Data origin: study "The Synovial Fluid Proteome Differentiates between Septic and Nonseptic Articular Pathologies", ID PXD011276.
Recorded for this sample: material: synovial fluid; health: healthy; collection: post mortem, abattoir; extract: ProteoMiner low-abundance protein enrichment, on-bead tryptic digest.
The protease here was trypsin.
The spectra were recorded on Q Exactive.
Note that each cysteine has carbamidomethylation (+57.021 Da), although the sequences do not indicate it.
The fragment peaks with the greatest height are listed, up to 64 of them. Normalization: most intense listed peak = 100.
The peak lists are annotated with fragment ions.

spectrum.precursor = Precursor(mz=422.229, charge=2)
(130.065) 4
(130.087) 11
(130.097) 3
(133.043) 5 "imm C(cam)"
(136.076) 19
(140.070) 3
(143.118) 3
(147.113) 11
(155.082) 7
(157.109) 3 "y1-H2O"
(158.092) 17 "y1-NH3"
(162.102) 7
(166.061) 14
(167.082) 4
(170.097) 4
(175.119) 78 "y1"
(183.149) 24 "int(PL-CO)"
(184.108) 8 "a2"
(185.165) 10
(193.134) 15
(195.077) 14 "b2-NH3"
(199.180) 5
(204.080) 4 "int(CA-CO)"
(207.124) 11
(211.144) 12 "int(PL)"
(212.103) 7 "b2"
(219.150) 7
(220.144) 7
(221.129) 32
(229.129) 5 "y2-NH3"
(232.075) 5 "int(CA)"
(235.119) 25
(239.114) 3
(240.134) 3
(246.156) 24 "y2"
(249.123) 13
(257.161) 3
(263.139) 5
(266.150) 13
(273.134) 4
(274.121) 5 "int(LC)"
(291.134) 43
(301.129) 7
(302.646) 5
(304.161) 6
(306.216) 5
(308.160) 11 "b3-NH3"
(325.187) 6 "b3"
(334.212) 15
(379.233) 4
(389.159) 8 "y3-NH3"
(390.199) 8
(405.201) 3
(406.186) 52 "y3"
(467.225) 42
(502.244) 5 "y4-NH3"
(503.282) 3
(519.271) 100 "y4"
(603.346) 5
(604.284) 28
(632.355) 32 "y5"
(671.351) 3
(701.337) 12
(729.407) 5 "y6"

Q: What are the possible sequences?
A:
* NPLLCAR - very high